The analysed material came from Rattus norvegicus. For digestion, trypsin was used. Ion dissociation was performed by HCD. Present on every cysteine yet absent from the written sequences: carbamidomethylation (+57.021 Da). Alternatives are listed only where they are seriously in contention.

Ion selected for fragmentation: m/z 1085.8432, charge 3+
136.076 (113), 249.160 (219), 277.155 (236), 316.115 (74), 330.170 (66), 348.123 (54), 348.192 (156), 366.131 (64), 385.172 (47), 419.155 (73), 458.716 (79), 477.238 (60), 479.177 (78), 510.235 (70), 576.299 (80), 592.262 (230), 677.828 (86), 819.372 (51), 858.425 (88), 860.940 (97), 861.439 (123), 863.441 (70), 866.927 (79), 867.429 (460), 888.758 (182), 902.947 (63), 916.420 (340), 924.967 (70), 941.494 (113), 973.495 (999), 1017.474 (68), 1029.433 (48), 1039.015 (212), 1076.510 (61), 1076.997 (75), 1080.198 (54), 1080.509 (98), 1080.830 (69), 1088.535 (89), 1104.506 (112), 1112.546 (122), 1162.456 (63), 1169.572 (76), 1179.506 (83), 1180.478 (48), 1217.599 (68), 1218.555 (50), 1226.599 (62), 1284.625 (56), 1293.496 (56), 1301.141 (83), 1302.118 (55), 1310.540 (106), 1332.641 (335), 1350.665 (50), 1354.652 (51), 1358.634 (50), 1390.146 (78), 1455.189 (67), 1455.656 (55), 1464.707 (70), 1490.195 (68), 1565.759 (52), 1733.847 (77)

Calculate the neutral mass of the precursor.
Subtract 1.00728 from the m/z and multiply the result by 3: 3254.508 Da.

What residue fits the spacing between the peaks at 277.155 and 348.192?
The difference is 71.037, which corresponds to alanine (A), residue mass 71.037.

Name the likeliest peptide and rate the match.
* IYAEDPDNNFMPGAGPLVHLSTPPPDM[Oxidation]STR (firm, 99%)

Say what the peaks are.
y19++ = 973.495; y8 = 916.420; y25++ = 1332.641; b2 = 277.155; b5 = 592.262; a2 = 249.160; y20++ = 1039.015; b3 = 348.192; y16++ isotope = 861.439; y21++ = 1112.546; y19-CH4SO++ = 941.494; imm. Y = 136.076; y10 = 1104.506; b11 = 1310.540; y16++ = 860.940; y12++ = 677.828; b10 = 1179.506; y8++ = 458.716; internal-YAED = 479.177; y26++ = 1390.146; y22++ = 1169.572; internal-AED = 316.115; y4 = 510.235; y18++ = 924.967; y28++ = 1490.195; y11 = 1217.599; y9 = 1017.474; b10-NH3 = 1162.456; y23++ = 1226.599; b20++ = 1076.510; b4 = 477.238; b11-NH3 = 1293.496; y12 = 1354.652; y7 = 819.372

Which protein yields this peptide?
Methylcrotonoyl-CoA carboxylase subunit alpha, mitochondrial (Mccc1, Q5I0C3), residues 382 to 411.

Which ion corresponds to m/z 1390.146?
It is y26++ at m/z 1390.146: the last 26 residues (DPDNNFMPGAGPLVHLSTPPPDMSTR), charge 2+.

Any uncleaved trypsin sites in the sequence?
There are none.